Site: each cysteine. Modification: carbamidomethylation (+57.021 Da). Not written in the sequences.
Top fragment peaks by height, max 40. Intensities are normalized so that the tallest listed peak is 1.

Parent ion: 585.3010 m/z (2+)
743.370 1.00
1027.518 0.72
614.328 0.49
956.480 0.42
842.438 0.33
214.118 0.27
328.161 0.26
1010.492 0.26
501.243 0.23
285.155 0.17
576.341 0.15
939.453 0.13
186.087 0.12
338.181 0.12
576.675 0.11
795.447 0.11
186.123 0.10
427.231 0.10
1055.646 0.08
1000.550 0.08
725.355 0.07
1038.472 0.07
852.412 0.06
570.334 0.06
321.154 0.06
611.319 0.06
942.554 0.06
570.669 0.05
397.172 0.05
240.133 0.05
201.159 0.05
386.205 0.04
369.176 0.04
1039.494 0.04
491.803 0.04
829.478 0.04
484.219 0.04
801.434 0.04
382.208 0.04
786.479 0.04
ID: [Carbamyl]-VANVELYYR
Confidence in the match: 0.99
Close rivals: none
Mods: carbamylation on the N-terminus | Formula: C53H80N14O16 | Calculated mass: 1168.5877 Da | Precursor mass error: -0.2 ppm | Intensity explained: 78% | Source protein: Clathrin heavy chain 1 (CLTC, Q00610) | Location: 1398-1406 | Neutral mass: 1168.587 Da
Peak annotations: 186.087 -> int. AN, 186.123 -> a2, 214.118 -> b2, 285.155 -> int. ANV, 321.154 -> y2-NH3, 328.161 -> b3, 338.181 -> y2, 427.231 -> b4, 484.219 -> y3-NH3, 501.243 -> y3, 614.328 -> y4, 725.355 -> y5-H2O, 743.370 -> y5, 842.438 -> y6, 939.453 -> y7-NH3, 956.480 -> y7, 1010.492 -> y8-NH3, 1027.518 -> y8

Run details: Source species: Homo sapiens. The sample: strain: BT-474; material: cultured breast cancer cells; extract: full proteome, hydrophilic strong anion exchange fractionation; fraction: 16. The proteins underwent trypsin digestion. The fragments were produced by HCD.